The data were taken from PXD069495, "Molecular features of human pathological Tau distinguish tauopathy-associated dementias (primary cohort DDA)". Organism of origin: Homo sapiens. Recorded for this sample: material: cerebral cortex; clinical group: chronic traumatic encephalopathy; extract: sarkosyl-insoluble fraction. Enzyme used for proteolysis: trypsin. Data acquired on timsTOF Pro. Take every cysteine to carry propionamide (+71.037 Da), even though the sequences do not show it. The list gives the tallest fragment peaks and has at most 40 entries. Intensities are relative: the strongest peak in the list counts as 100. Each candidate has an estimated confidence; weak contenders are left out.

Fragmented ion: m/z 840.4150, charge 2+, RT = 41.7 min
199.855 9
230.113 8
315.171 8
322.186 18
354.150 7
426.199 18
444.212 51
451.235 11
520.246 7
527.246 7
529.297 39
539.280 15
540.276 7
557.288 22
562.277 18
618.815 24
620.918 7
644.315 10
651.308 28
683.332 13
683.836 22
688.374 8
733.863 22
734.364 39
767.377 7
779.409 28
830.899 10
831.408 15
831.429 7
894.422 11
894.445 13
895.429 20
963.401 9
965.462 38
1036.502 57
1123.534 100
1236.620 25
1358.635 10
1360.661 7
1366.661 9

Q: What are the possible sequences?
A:
  GGVTEISAADKAEEFR (0.99)

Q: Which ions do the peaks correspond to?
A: internal SAA at 230.113 | b4+ at 315.171 | y2+ at 322.186 | b5-H2O+ at 426.199 | b5+ at 444.212 | y3+ at 451.235 | a6+ at 529.297 | b6-H2O+ at 539.280 | b6+ at 557.288 | y10++ at 562.277 | y11++ at 618.815 | b7+ at 644.315 | y5+ at 651.308 | y12++ at 683.332 | y13++ at 733.863 | y13++ 13C at 734.364 | y6+ at 779.409 | precursor-H2O++ at 831.408 | y7+ at 894.422 | y8+ at 965.462 | y9+ at 1036.502 | y10+ at 1123.534 | y11+ at 1236.620 | b14+ at 1358.635

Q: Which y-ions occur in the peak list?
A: y2, y3, y5, y6, y7, y8, y9, y10, y11, y12 and y13.

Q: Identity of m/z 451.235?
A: Ion y3+ is the peak at m/z 451.235: the last 3 residues (EFR), charge 1+.

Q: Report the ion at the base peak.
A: The m/z 1123.534 peak is y10+, meaning the last 10 residues (SAADKAEEFR), charge 1+.

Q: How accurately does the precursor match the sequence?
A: The computed m/z is 840.4154; the error is therefore -0.5 ppm.